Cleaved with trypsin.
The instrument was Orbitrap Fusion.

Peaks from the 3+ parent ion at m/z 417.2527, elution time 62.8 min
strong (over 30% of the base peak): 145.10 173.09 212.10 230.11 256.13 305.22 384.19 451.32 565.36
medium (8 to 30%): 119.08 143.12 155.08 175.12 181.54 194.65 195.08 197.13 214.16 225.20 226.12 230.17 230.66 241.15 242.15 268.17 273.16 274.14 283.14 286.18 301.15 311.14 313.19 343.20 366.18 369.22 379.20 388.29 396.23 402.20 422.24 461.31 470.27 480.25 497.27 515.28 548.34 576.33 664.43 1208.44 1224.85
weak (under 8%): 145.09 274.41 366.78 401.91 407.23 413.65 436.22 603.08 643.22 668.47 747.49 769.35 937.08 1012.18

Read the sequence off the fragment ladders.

Given a precursor m/z of 417.2527 and a charge of 3+, the neutral mass equals 1248.736 Da.

y ladder from the C-terminus, baseline water + proton = 19.018:
y1 451.32: +432.30 = K(+304.21)
y2 565.36: +114.04 = N
y3 664.43: +99.07 = V
Last y -> MH+ (whole peptide): 585.31 = a gap that this step does not resolve

We read the b series from the N-terminus, starting from a proton (1.007):
b2 173.09: +172.08 = a gap (could be A + T, in either order)
b3 274.14: +101.05 = T
b4 402.20: +128.06 = Q
b5 515.28: +113.08 = L/I

Across the two ladders, b 515.28 to the complement of y 664.43: 71.04 = A

So far the sequence reads [gap 172.08]TQLAVNK[+304.2071], with masses in place of the unread parts. Any L could be I.

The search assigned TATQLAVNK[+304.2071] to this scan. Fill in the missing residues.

- TA: calculated 172.085, observed 172.08
The peptide's calculated mass is 1248.736 Da.

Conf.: very high
Interpreted peaks:
- 145.10: a(2)
- 155.08: b(2)-H2O
- 173.09: b(2)
- 256.13: b(3)-H2O
- 274.14: b(3)
- 283.14: internal ATQ-H2O
- 301.15: internal ATQ
- 305.22: tag ion
- 313.19: internal QLA
- 343.20: internal TQL
- 384.19: b(4)-H2O
- 402.20: b(4)
- 451.32: y(1)
- 497.27: b(5)-H2O
- 515.28: b(5)
- 548.34: y(2)-NH3
- 565.36: y(2)
- 664.43: y(3)